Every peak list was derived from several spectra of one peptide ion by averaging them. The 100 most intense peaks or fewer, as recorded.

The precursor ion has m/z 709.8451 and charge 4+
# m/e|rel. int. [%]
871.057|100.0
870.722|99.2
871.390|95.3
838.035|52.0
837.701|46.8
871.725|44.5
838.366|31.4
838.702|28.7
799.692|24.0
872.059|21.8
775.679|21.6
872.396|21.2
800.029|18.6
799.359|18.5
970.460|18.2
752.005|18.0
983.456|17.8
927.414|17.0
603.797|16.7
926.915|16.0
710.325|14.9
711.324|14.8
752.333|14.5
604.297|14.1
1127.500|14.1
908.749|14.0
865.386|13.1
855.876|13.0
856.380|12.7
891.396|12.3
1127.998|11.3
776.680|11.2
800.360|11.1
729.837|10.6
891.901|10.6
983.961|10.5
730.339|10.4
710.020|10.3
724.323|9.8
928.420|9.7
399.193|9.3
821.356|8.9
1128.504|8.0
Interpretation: LIVDAAC[Carbamidomethyl]QLAAHDHDVHVFTSHHDK
Estimated probability: 0.99
Modified residues: carbamidomethylation on C7
Matched intensity: 83%
Bonds covered: 13 of 24
Residues the ladder does not order: C7-L9, H12-D13, H14-D15, V16-H17, V18-F19, T20-H22, H23-K25
Fragment ions:
399.193,y3
603.797,y10^2+
604.297,y10^2+ isotope
724.323,y6
729.837,y12^2+
730.339,y12^2+ isotope
752.005,y19^3+
752.333,y19^3+ isotope
775.679,y20^3+
799.359,y21^3+
799.692,y21^3+ isotope
800.029,y21^3+ 2nd isotope
800.360,y21^3+ 3rd isotope
837.701,y22^3+
838.035,y22^3+ isotope
838.366,y22^3+ 2nd isotope
838.702,y22^3+ 3rd isotope
855.876,y14^2+
856.380,y14^2+ isotope
870.722,y23^3+
871.057,y23^3+ isotope
871.390,y23^3+ 2nd isotope
871.725,y23^3+ 3rd isotope
891.396,y15^2+
891.901,y15^2+ isotope
926.915,y16^2+
927.414,y16^2+ isotope
970.460,y8
1127.500,y19^2+
1127.998,y19^2+ isotope
1128.504,y19^2+ 2nd isotope

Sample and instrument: The origin of the sample is Zea mays. Ions fragmented via CID.